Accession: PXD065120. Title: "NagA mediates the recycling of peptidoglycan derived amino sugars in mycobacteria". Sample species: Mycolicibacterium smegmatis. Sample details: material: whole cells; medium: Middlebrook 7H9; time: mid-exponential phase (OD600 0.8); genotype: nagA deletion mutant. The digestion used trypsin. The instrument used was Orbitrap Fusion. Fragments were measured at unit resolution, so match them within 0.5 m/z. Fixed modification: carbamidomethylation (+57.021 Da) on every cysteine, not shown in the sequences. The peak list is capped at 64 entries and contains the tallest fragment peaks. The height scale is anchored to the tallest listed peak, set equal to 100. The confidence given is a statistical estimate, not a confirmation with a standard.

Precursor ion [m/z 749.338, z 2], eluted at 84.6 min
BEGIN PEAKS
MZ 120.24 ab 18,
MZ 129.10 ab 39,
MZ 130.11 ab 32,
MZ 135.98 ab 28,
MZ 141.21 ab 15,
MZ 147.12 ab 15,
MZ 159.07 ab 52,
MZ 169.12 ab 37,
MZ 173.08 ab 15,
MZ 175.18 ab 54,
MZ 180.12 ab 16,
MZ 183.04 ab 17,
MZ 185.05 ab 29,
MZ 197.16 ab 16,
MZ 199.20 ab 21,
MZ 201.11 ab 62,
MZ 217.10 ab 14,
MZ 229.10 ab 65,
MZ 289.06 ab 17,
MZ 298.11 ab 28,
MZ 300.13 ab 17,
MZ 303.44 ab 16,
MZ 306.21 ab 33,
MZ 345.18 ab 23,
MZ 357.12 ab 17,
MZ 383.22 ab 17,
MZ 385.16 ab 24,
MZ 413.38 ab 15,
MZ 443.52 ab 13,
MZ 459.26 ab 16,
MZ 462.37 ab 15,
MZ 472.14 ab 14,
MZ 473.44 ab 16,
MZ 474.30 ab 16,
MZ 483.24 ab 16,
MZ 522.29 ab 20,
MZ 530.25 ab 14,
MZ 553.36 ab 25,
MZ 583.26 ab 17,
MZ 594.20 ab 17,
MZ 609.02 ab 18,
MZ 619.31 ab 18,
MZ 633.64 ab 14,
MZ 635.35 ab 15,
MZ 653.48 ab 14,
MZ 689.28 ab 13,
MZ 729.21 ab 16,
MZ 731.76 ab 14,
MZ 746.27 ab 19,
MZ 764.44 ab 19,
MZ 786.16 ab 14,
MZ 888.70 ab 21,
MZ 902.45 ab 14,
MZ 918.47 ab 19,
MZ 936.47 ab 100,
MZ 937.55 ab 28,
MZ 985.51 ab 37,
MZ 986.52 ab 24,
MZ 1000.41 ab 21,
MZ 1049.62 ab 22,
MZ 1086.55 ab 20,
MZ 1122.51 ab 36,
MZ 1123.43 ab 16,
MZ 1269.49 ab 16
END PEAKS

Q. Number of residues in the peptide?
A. The peptide has 12 residues.

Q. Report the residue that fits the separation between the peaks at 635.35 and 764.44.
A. The difference is 129.09, which corresponds to glutamate (E), residue mass 129.04.

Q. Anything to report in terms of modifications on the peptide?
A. Modifications to report: none.

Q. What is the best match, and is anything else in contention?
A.
1. VEFWGDEISEMR (99%)

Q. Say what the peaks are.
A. 120.24 [immonium F], 159.07 [immonium W], 175.18 [y1+], 201.11 [a2+], 229.10 [b2+], 306.21 [y2+], 522.29 [y4+], 619.31 [b5+], 635.35 [y5+], 764.44 [y6+], 918.47 [y8-H2O+], 936.47 [y8+], 937.55 [y8+ isotope], 1122.51 [y9+], 1123.43 [y9+ isotope], 1269.49 [y10+]

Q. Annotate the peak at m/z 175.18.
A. m/z 175.18 corresponds to y1+, i.e. the last residue (R), charge 1+.